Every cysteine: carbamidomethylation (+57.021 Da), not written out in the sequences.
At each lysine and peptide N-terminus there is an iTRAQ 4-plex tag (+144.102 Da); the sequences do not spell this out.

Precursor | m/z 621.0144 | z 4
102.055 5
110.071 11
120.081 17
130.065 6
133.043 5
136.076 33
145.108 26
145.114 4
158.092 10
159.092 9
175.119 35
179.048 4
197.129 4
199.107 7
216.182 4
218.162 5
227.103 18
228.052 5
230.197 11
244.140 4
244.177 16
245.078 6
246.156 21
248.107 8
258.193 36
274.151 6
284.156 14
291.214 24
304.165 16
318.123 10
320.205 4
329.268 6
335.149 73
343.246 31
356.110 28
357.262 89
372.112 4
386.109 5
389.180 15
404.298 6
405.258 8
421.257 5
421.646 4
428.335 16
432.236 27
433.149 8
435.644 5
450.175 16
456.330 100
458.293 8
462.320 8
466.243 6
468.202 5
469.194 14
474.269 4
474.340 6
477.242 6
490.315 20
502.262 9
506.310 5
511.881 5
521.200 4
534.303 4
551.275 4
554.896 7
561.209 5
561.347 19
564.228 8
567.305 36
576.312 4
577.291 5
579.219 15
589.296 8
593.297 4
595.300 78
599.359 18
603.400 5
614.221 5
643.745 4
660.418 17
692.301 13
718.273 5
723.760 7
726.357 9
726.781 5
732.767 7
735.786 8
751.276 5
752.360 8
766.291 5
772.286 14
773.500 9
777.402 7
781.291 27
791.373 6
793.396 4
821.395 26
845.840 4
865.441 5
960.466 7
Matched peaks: immonium E (102.055); immonium C(cam) (133.043); immonium Y (136.076); whole tag (145.108); y1-17 (158.092); immonium W (159.092); y1 (175.119); a1 (218.162); b1 (246.156); y2-17 (318.123); y2 (335.149); b2 (432.236); y3-17 (433.149); y3 (450.175); y4-18 (561.209); a3 (567.305); b3-18 (577.291); y4 (579.219); b3 (595.300); y5 (692.301); y11-18^2+ (723.760); y11^2+ (732.767); y12-18^2+ (772.286); y12^2+ (781.291); y6 (791.373); a5 (793.396); b5 (821.395)
Leading candidate: TWYPEVPSCQMEVLEDCR + a calcium ion in place of two protons (+37.947 Da) (site open) - good, 90%
Protein: Zona pellucida sperm-binding protein 3 receptor (Zp3r, Q60736) | Residues: 501-518 | Taxon: Mus musculus

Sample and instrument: Origin (species): Mus musculus. Experimental condition: material: sperm; itraq mix: Cmtm4 knockout and wild type. Proteolysis: trypsin. The mass spectrometer used for acquisition was Q Exactive.